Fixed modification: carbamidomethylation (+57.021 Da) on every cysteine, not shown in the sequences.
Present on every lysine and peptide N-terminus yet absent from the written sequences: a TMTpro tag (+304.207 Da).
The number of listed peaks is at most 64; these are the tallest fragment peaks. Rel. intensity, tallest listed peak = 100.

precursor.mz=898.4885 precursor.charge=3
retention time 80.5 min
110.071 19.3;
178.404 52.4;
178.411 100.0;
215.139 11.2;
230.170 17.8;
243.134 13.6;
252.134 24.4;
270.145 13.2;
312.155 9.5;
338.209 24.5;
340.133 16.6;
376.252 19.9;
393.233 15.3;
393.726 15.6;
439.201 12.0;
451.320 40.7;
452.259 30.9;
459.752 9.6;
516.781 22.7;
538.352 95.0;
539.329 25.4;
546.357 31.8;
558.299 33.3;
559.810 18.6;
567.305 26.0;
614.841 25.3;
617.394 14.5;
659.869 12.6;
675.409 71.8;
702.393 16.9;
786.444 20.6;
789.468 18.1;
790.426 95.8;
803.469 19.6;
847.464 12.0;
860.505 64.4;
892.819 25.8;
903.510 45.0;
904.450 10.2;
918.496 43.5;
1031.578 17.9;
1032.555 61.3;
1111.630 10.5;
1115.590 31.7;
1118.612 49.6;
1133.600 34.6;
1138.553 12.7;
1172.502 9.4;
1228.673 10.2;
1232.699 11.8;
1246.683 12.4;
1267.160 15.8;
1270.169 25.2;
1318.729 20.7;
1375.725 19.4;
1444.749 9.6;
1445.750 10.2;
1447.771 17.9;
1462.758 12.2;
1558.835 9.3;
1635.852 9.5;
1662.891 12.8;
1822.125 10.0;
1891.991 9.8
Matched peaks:
y1+ 451.320
y2+ 538.352
y3++ 338.209
y4+ 803.469
y5+ 918.496
y5++ 459.752
y6+ 1031.578
y7+ 1118.612
y7++ 559.810
y9+ 1318.729
y9++ 659.869
y10+ 1447.771
b1+ 376.252
b3+ 546.357
b5+ 790.426
b6+ 903.510
b7+ 1032.555
b8+ 1133.600
b9+ 1246.683
b10+ 1375.725
b11+ 1462.758
y4-NH3+ 786.444
y4-H2O++ 393.233
y4-NH3++ 393.726
b8-H2O+ 1115.590
b9-H2O+ 1228.673
b11-H2O+ 1444.749
precursor-NH3+++ 892.819
internal-TL 215.139
internal-IE 243.134
imm(H) 110.071
b11-H2O+ iso1 1445.750
Assignment: AGIEDIETLESLSLDQHSK 99%
Molecular formula: C104[13C]14H195N25[15N]4O41 | Precursor mass error: +0.8 ppm | Explained intensity: 54% | Protein: PDZ domain-containing protein 8 (PDZD8, Q8NEN9) | Observed mass: 2692.444 Da

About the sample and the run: Origin (species): Homo sapiens. Conditions of this sample: strain: HCT116; material: cell lysate; extract: soluble fraction after 48-58 °C heat gradient; multiplexed treatments: water control, O-acetyl-ADP-ribose, ADP-ribose, nicotinamide, NAD, AMP (1 mM each). The digest was prepared with trypsin. Spectra were recorded on Orbitrap Fusion Lumos using HCD fragmentation.